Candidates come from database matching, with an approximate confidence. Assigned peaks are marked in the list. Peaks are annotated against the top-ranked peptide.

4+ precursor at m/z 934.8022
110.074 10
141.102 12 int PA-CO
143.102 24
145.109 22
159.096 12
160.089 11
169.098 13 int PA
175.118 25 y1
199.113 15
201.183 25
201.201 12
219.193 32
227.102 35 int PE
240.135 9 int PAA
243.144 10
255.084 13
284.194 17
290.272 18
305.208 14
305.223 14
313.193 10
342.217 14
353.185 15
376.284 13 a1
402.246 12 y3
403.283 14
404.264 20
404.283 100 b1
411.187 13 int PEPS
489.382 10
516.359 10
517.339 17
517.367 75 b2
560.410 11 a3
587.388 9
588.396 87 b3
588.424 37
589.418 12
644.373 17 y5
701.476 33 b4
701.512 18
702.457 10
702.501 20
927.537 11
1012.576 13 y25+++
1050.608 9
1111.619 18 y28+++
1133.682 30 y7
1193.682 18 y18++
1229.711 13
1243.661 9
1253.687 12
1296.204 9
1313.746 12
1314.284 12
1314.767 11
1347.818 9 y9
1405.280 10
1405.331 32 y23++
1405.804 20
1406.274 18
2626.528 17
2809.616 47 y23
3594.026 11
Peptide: (itraq8)-VLALPEPSPAAPTLRSELELTLGK(itraq8)LEQVR
Confidence in the match: fairly high, 90%
Calculated mass: 3735.1760 Da | Precursor mass error: +1.0 ppm | Share of listed intensity explained: 49% | Bond coverage: 11 of 28 | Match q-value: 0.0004 | Source protein: Plectin (Plec, Q9QXS1) | Position in protein: 1195-1223 | Taxon: Mus musculus

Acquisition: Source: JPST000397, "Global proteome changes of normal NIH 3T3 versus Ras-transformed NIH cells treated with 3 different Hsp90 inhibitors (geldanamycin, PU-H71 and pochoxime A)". Species of origin: Mus musculus. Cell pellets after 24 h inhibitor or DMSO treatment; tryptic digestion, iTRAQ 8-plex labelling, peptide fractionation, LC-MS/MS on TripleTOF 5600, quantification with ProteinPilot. Experimental condition: material: cultured fibroblast cells; time: 24 h treatment; medium: DMEM with 10% fetal bovine serum; mixed in run: normal NIH-3T3 and Ras-transformed NIH-3T3 cells treated with vehicle (DMSO), geldanamycin, PU-H71 or pochoxime A. Digestion enzyme: trypsin. The peptides were measured on TripleTOF 5600.